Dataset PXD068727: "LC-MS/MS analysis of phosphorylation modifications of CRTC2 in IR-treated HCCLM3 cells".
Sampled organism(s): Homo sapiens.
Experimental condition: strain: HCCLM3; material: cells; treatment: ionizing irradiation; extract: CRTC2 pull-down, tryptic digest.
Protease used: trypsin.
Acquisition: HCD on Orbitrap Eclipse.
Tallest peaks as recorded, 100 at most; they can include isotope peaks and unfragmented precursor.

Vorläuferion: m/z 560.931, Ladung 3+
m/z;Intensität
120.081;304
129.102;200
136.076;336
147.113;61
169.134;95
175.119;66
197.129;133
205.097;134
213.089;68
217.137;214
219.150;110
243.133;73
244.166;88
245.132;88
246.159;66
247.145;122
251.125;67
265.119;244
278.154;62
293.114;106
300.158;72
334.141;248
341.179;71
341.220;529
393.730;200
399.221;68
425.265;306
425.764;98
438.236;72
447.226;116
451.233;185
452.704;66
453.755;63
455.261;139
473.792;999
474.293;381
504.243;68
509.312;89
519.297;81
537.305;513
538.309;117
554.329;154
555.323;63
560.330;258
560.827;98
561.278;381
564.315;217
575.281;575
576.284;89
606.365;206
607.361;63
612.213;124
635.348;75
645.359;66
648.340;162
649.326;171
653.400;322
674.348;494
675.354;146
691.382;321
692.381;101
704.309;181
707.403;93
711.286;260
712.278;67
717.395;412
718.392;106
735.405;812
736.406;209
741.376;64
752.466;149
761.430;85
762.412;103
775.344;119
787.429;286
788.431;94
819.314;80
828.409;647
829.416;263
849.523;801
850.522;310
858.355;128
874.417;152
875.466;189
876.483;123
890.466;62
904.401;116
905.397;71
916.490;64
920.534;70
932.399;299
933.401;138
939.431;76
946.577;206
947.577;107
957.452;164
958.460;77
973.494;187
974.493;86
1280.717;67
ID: HAELIASTFVDQC[Cysteinyl]K (0.40)
Labelled peaks: 120.081 (immonium F); 711.286 (y5); 564.315 (b5); 129.102 (y1-H2O); 451.233 (b4); 858.355 (y6); 612.213 (y4); 635.348 (b6); 607.361 (a6); 147.113 (y1)